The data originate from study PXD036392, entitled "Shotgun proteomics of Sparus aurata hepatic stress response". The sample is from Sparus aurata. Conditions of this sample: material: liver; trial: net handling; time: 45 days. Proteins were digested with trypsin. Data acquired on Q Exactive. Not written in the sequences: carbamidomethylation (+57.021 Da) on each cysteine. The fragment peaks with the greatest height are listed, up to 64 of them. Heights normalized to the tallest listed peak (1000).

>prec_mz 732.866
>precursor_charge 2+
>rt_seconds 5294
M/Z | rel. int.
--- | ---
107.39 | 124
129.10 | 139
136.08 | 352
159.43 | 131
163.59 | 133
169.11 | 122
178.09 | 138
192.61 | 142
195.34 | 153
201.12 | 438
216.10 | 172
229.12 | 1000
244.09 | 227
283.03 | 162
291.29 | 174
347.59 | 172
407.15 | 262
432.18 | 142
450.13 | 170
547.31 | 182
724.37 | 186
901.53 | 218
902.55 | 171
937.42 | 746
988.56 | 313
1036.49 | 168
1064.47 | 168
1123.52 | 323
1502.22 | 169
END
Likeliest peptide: VELSVSCSDLLDK
ID confidence: highly likely, 90%
Chemical formula: C61H105N15O24S; Monoisotopic mass: 1463.7178 Da; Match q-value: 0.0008; From protein: Copine-3 (CPNE1, A0A671YCU1)
Peaks accounted for: 129.10 (y1-H2O); 201.12 (a2); 229.12 (b2); 450.13 (int. SCSD); 937.42 (y8); 1036.49 (y9); 1123.52 (y10)